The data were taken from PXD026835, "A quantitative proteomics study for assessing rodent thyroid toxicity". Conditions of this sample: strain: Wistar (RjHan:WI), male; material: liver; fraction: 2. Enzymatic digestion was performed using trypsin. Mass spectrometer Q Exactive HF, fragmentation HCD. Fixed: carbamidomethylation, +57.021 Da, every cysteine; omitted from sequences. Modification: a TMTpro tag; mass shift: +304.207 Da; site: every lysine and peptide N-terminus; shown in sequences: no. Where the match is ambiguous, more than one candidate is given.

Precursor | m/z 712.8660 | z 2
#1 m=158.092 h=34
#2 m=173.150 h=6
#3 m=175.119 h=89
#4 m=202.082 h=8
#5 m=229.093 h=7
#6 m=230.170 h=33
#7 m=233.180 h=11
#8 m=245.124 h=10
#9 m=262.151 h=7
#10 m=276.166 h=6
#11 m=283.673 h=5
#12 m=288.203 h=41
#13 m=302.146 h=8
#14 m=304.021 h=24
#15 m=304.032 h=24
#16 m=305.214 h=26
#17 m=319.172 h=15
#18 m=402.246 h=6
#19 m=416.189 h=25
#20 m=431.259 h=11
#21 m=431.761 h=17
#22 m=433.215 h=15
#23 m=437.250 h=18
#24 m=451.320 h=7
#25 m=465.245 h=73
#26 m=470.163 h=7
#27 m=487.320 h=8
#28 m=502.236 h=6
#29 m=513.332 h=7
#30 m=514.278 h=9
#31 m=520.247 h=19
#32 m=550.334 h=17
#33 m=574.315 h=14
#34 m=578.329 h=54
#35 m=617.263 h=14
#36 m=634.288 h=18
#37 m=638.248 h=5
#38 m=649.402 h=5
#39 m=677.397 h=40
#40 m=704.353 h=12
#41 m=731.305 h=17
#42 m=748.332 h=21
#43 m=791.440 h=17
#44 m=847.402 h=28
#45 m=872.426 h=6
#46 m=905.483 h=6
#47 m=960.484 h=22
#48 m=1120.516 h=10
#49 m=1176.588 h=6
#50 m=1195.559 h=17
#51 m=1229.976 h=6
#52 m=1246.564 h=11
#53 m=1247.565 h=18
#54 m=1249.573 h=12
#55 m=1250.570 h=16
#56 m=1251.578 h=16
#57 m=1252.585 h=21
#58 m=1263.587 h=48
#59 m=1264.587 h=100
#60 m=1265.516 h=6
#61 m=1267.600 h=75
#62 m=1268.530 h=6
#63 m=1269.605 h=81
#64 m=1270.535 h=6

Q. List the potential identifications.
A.
1) CIVNNSNGSR 99%

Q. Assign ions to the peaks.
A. y1 175.12 | y2 262.15 | y3 319.17 | y4 433.22 | y5 520.25 | y6 634.29 | y7 748.33 | y8 847.40 | y9 960.48 | b1 465.25 | b2 578.33 | b3 677.40 | b4 791.44 | b5 905.48 | y1-NH3 158.09 | y2-NH3 245.12 | y3-NH3 302.15 | y4-NH3 416.19 | y5-H2O 502.24 | y6-NH3 617.26 | y7-NH3 731.31 | a1 437.25 | a2 550.33 | a3 649.40 | p-NH3²⁺ 704.35 | int NS 202.08 | int NN 229.09 | cleaved tag 305.21

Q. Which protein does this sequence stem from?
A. Ketohexokinase (Khk, Q02974), residues 99 to 108.

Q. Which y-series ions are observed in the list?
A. y1, y2, y3, y4, y5, y6, y7, y8 and y9.